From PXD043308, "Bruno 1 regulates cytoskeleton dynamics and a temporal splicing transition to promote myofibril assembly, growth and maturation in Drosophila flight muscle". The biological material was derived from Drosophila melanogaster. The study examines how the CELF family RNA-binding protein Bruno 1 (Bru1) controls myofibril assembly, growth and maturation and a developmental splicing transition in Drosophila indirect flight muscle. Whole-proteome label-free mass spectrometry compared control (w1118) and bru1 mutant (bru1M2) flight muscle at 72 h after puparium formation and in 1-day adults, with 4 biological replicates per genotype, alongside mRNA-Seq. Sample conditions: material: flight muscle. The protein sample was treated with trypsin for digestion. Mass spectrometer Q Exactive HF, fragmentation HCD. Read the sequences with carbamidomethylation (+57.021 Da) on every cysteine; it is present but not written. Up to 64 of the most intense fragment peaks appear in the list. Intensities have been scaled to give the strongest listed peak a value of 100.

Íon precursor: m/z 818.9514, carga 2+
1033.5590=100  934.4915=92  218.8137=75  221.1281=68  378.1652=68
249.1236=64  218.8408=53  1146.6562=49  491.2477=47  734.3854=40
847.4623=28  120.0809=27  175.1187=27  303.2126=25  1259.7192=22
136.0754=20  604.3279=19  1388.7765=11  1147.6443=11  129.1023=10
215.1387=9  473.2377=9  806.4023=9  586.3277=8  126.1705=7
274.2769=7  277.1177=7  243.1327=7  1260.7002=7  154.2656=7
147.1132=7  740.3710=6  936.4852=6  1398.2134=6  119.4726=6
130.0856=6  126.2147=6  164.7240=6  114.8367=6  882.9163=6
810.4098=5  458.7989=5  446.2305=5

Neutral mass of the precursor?
The expression (m/z − 1.00728) × 2 evaluates to 1635.888 Da.

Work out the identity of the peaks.
147.1132: y1 +K
303.2126: y2 +R
734.3854: y6
847.4623: y7 +L
934.4915: y8 +S
1033.5590: y9 +V
1146.6562: y10 +L
1259.7192: y11 +L
1388.7765: y12 +E
249.1236: b2 +TF
378.1652: b3 +E
491.2477: b4 +L
604.3279: b5 +L
129.1023: y1-H2O
130.0856: y1-NH3
473.2377: b4-H2O
586.3277: b5-H2O
221.1281: a2
215.1387: int(EL-CO)
243.1327: int(EL)
277.1177: int(FE)
120.0809: imm. F

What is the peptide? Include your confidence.
TFELLVSLSQTDRK
Probability: 99%
Competing matches: none

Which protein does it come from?
Bent, isoform F (bt, D1YSG0), residues 762 to 775 (not unique: other genes encoding it, 4).

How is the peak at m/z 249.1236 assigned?
At m/z 249.1236 the ion is b2, which denotes the first 2 residues (TF), charge 1+.